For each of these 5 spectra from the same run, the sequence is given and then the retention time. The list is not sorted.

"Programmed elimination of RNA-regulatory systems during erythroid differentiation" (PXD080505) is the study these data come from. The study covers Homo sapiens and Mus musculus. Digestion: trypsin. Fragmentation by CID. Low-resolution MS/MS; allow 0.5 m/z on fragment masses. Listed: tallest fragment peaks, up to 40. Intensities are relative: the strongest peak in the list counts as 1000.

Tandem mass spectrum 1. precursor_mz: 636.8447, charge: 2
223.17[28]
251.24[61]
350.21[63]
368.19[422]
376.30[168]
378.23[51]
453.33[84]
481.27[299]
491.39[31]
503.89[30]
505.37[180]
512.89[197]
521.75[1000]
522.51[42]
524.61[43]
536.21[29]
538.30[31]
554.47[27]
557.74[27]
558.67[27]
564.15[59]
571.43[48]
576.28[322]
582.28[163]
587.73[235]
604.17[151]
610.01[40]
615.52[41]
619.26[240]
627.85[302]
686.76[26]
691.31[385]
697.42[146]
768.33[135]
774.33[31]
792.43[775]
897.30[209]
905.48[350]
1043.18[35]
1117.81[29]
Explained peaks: y1 +K[+229.1629] = 376.30, y2 +E = 505.37, y3 +A = 576.28, y4 +D = 691.31, y5 +T = 792.43, y6 +L = 905.48, y7(2+) +H = 521.75, y8(2+) +V = 571.43, b3 +MVH = 368.19, b4 +L = 481.27, b5 +T = 582.28, b6 +D = 697.42, b7 +A = 768.33, b8 +E = 897.30, y5-H2O = 774.33, y7-H2O(2+) = 512.89, b3-H2O = 350.21, b5-H2O = 564.15, y6(2+) or a4 = 453.33, prec-H2O(2+) = 627.85
ID: MVHLTDAEK[+229.1629] 0.99
Elution time: 15.0 minutes

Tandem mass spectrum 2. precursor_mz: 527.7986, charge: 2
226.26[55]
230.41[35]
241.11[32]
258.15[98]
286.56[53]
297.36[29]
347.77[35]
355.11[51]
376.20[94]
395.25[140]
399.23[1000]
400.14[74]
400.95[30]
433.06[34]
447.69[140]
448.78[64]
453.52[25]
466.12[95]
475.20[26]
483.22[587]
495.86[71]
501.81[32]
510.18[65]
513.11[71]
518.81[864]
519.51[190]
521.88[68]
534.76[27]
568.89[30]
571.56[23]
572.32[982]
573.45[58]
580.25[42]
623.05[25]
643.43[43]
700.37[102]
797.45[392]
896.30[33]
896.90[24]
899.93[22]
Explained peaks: y1 +K[+229.1629] = 376.20, y2 +V = 475.20, y3 +P = 572.32, y4 +A = 643.43, y5 +G = 700.37, y6 +P = 797.45, y6(2+) = 399.23, y7(2+) +P = 447.69, b2 +C[+57.0215]P = 258.15, b3 +P = 355.11, b5 +GA = 483.22, b6 +P = 580.25, b5-NH3 = 466.12, prec-H2O(2+) = 518.81, y3 13C = 573.45
ID: C[+57.0215]PPGAPVK[+229.1629] 0.99
Elution time: 10.1 minutes

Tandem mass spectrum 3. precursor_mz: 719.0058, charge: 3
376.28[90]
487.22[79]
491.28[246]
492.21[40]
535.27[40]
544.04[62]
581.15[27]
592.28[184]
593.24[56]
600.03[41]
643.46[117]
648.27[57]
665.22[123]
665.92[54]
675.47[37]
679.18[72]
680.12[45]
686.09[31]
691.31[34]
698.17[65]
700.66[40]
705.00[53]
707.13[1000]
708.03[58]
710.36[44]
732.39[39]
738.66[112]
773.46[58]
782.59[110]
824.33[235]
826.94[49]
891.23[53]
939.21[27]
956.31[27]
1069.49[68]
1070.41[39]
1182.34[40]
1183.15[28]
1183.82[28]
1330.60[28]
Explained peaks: y1 +K[+229.1629] = 376.28, y2 +D = 491.28, y3 +T = 592.28, y4 +S = 679.18, y6(2+) +M[+15.9949]F = 487.22, y10(2+) = 686.09, b5 = 581.15, b9 = 956.31, b10(2+) +I = 535.27, b11 +I = 1182.34, b12(2+) +M[+15.9949] = 665.22, b13(2+) +F = 738.66, b14(2+) +S = 782.59, b6-H2O = 710.36, b14-H2O(2+) = 773.46, b8-H2O or b15-H2O(2+) = 824.33, y2 13C = 492.21, y3 13C = 593.24, b11 13C = 1183.15
ID: TC[+57.0215]GFDFGGNIIM[+15.9949]FSTDK[+229.1629] 0.99
Elution time: 80.2 minutes

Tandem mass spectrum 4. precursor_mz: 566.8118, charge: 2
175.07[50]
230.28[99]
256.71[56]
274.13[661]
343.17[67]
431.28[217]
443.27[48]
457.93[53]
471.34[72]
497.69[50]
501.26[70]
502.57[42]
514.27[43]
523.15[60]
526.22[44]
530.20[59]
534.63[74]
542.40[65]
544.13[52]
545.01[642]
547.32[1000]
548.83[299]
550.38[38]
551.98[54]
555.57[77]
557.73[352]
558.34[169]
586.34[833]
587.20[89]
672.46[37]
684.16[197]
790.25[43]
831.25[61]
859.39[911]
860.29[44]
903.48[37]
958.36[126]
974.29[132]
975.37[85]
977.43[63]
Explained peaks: y1 +R = 175.07, y2 +V = 274.13, y5 +SGE = 547.32, y7 +QD = 790.25, b1 +[+229.1629]-L = 343.17, b2 +Q = 471.34, b3 +D = 586.34, b6 +SGE = 859.39, b7 +V = 958.36, y5-NH3 = 530.20, a3 = 558.34, prec-H2O(2+) = 557.73, b3 13C = 587.20, b6 13C = 860.29
ID: [+229.1629]-LQDSGEVR 0.99
Elution time: 11.1 minutes

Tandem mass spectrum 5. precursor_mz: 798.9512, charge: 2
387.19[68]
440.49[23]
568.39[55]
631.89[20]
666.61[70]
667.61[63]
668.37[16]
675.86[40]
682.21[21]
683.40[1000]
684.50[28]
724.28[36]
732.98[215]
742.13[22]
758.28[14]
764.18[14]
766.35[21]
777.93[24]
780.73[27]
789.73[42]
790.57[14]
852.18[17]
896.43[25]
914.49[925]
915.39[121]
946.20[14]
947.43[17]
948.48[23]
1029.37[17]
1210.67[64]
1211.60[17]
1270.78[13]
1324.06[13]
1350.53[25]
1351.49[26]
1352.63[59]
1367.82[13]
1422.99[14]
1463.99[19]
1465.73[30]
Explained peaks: y3 +LVR = 387.19, y8 = 914.49, b2 +[+229.1629]-PL = 440.49, b3 +Q = 568.39, b4 +D = 683.40, b9 = 1210.67, y8-H2O = 896.43, b4 13C = 684.50, y8 13C = 915.39, b9 13C = 1211.60
ID: [+229.1629]-PLQDPPFADLVR 0.99
Elution time: 75.6 minutes